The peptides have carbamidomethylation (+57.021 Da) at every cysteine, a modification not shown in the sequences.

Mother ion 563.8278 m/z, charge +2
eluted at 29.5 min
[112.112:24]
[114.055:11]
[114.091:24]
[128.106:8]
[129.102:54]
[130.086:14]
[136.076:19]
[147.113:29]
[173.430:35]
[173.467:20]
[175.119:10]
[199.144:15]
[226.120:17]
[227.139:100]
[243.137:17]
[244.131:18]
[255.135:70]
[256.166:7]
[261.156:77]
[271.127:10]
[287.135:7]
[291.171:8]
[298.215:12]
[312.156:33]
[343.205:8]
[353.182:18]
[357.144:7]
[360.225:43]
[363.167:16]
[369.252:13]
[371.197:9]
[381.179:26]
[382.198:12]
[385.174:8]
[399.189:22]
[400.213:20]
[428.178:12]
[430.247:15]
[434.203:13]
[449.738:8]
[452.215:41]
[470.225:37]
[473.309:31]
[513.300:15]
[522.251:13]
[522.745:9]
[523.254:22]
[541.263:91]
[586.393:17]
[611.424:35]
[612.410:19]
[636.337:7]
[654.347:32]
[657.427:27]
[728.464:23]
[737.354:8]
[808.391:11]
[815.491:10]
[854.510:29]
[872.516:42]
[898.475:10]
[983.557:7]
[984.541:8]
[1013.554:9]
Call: (+26)-LDGSAALLVNK (0.90)
PTMs: an acetaldehyde adduct on the N-terminus
Backbone bonds with an ion: 9 of 10
Species: Fusobacterium nucleatum
Precursor neutral mass: 1125.641 Da
Order not fixed by the main ion series: L1-D2
Identified fragments:
a1 112.112
y1-H2O 129.102
y1-NH3 130.086
y1 147.113
a2 227.139
y2-NH3 244.131
b2 255.135
internal AAL 256.166
y2 261.156
internal GSAA 287.135
internal ALL 298.215
b3 312.156
y3 360.225
internal AALL 369.252
b4-H2O 381.179
b4 399.189
b5-H2O 452.215
b5 470.225
y4 473.309
b6-H2O 523.254
b6 541.263
y5 586.393
b7-H2O 636.337
b7 654.347
y6 657.427
y7 728.464
y9-H2O 854.510
y9 872.516

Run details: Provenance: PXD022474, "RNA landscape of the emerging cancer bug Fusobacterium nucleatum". The sample material stems from Fusobacterium nucleatum subsp. nucleatum ATCC 23726. Recorded for this sample: strain: ATCC 23726. Cleavage enzyme: trypsin. Mass spectrometer: Orbitrap Fusion. Fragmentation method: HCD.